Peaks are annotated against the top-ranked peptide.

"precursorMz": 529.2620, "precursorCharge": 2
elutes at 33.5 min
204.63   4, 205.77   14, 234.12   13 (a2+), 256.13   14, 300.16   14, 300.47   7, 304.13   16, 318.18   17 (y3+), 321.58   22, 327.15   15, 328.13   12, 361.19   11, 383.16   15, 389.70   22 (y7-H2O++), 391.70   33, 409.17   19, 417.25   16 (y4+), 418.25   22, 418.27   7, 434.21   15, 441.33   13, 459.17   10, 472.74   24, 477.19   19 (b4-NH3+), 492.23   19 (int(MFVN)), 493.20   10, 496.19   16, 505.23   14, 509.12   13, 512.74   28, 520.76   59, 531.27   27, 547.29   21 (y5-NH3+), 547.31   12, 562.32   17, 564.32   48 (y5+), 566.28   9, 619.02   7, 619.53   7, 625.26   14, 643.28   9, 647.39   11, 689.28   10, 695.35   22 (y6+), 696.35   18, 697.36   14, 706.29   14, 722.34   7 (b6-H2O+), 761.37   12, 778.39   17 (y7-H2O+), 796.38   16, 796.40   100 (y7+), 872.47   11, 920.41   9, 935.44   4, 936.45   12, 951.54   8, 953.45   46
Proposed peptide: NFTMFVNGK
Conf.: firm
Modified residues: none | Molecular formula: C48H72N12O13S | Calculated monoisotopic mass: 1056.5063 Da | Matched intensity: 31% | Backbone bonds with an ion: 5 of 8 | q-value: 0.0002 | Protein's organism: Brucella abortus | Observed mass: 1056.509 Da | Order not fixed by the main ion series: N1-F2, N7-K9

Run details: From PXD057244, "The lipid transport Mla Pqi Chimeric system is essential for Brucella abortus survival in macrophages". Taxon: Brucella abortus. Recorded for this sample: material: cell lysate; extract: Strep-tag affinity pull-down of MpcA (MagStrep XT beads). Cleaved with trypsin. Instrument | timsTOF Pro.